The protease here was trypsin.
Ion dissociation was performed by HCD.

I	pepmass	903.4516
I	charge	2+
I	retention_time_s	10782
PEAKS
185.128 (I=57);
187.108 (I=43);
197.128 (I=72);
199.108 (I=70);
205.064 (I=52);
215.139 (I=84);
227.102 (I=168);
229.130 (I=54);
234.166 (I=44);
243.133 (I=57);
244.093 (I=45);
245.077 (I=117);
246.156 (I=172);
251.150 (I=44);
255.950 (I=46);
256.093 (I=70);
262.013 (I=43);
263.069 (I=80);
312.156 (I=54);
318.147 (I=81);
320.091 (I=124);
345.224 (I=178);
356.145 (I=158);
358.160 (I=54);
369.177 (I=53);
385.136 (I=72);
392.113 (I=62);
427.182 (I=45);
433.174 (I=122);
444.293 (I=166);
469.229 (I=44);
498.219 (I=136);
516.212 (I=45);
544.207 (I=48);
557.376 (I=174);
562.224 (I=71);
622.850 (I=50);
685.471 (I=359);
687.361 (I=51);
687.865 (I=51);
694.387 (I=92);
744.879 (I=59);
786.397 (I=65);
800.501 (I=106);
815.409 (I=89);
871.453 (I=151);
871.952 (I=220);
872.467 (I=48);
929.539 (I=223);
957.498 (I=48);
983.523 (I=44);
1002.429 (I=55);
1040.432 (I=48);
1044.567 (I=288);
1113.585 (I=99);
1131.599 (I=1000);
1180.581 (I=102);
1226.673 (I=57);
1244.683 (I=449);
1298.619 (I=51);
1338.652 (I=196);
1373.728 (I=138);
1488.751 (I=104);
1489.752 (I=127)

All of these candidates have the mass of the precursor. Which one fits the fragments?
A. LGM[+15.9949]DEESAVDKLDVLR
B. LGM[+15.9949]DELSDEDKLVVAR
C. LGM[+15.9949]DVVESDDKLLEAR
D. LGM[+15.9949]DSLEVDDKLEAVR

Choice B, LGM[+15.9949]DELSDEDKLVVAR.

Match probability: 99%
Annotated peaks: 246.156 y2+; 345.224 y3+; 444.293 y4+; 557.376 y5+; 685.471 y6+; 800.501 y7+; 929.539 y8+; 1044.567 y9+; 1131.599 y10+; 1244.683 y11+; 622.850 y11++; 1373.728 y12+; 687.361 y12++; 1488.751 y13+; 744.879 y13++; 318.147 b3+; 433.174 b4+; 229.130 y2-NH3+; 1113.585 y10-H2O+; 1226.673 y11-H2O+; 369.177 b4-CH4SO+; 498.219 b5-CH4SO+; 544.207 b5-H2O+; 871.453 parent-CH4SO++; 205.064 internal-GM[+15.9949]; 215.139 internal-EL-CO; 243.133 internal-EL; 245.077 internal-DE; 263.069 internal-M[+15.9949]D; 320.091 internal-GM[+15.9949]D; 358.160 internal-DEL; 392.113 internal-M[+15.9949]DE; 687.865 y12++ M+1; 871.952 parent-CH4SO++ M+1; 1489.752 y13+ M+1